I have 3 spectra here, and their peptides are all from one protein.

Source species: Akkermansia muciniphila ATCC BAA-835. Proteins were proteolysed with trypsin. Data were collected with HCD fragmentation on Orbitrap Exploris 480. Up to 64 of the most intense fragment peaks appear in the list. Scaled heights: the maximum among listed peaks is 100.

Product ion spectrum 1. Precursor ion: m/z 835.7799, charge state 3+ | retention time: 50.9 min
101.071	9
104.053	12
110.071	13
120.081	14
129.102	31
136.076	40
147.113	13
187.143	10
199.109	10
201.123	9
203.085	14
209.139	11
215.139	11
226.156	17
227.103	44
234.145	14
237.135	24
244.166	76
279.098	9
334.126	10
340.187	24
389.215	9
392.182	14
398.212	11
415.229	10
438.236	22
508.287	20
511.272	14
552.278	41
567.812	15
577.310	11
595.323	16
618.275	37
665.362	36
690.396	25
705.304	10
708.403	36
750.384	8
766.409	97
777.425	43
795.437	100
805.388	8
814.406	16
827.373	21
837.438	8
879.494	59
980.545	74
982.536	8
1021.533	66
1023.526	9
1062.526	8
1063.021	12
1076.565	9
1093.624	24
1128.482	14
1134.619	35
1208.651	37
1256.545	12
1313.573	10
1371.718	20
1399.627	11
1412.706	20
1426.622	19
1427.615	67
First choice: HVSIASLSPELYDLTITINGFSK
Est. probability: 0.99
Explained peaks:
795.437 → b8
766.409 → y7
980.545 → y9
1021.533 → b10
879.494 → y8
227.103 → int(PE)
777.425 → b8-H2O
552.278 → y5
136.076 → imm Y
618.275 → int(PELYD)
1208.651 → y11
665.362 → y6
708.403 → b7
1134.619 → b11
129.102 → y1-H2O
690.396 → b7-H2O
340.187 → int(PEL)
237.135 → b2
1093.624 → y10
438.236 → y4
1371.718 → y12
1412.706 → b13
508.287 → b5
595.323 → b6
567.812 → b11++
234.145 → y2
511.272 → b10++
120.081 → imm F
392.182 → int(LYD)
147.113 → y1
110.071 → imm H
577.310 → b6-H2O
209.139 → a2
215.139 → int(LT)
187.143 → int(LT-CO)
199.109 → int(PE-CO)
389.215 → b8-H2O++
201.123 → int(SI)
279.098 → int(YD)

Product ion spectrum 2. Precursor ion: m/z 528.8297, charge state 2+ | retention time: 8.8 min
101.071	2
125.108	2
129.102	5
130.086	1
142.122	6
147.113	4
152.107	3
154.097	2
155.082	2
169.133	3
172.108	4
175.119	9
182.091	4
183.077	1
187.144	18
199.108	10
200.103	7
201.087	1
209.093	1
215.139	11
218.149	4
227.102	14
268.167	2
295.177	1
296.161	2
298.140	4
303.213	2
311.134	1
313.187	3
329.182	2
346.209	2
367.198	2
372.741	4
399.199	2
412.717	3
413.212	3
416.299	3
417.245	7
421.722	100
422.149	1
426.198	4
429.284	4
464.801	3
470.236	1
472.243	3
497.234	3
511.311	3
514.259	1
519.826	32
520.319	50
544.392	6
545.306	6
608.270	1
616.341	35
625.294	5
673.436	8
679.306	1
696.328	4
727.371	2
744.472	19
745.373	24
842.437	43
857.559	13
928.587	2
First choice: QAIAEKLKR
Est. probability: 0.99
Explained peaks:
520.319 → parent-NH3++
519.826 → parent-H2O++
744.472 → y6
857.559 → y7
175.119 → y1
673.436 → y5
200.103 → b2
544.392 → y4
372.741 → y6++
182.091 → b2-H2O
172.108 → a2
429.284 → y7++
416.299 → y3
464.801 → y8++
313.187 → b3
101.071 → a1
928.587 → y8
296.161 → b3-NH3
303.213 → y2
367.198 → b4-NH3
329.182 → int(AEK)
295.177 → b3-H2O
183.077 → b2-NH3
Probably mixed in: LTPEAQAQAK (2+), giving y1 147.113, b2 215.139, y2 218.149, y3 346.209, y4 417.245, y5 545.306, y6 616.341, y8 842.437

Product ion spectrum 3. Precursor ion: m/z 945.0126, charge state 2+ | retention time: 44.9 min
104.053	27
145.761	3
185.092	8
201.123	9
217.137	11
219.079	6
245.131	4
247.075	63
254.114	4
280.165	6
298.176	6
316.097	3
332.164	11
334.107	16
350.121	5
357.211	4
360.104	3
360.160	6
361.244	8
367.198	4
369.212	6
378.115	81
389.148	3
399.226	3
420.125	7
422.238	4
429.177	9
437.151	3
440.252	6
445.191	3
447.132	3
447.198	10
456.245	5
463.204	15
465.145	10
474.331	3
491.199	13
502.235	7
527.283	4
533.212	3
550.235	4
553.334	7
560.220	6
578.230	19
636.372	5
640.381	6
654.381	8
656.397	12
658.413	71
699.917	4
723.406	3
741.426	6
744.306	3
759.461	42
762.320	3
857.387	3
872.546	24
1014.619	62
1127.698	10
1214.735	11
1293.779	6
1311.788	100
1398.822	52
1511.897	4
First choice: MDMISPSIAALTPSLTLK
Est. probability: 0.99
Explained peaks:
1311.788 → y13
378.115 → b3
658.413 → y6
247.075 → b2
1014.619 → y10
1398.822 → y14
759.461 → y7
104.053 → imm M
872.546 → y8
578.230 → b5
463.204 → a4
491.199 → b4
656.397 → y13++
1214.735 → y12
217.137 → int(MI-CO)
332.164 → int(MIS)
1127.698 → y11
201.123 → int(IS)
185.092 → int(SP)
361.244 → y3
553.334 → int(PSIAAL)
560.220 → b5-H2O
369.212 → int(PSIA)
298.176 → int(ISP)
280.165 → int(ISP-H2O)
360.160 → int(DMI)
440.252 → int(PSIAA)
1293.779 → y13-H2O
219.079 → a2
350.121 → a3
357.211 → int(AALT)
245.131 → int(MI)
1511.897 → y15
550.235 → a5
699.917 → y14++
399.226 → int(LTPS)
360.104 → b3-H2O
744.306 → b7-H2O
857.387 → b8-H2O
474.331 → y4
762.320 → b7

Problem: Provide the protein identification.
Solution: Aminotransferase (Amuc_1589, B2ULM2).

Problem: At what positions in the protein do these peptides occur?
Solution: MDMISPSIAALTPSLTLK (1-18), QAIAEKLKR (75-83), HVSIASLSPELYDLTITINGFSK (216-238).

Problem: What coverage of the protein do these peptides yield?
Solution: 13% coverage, from 50 of 388 residues.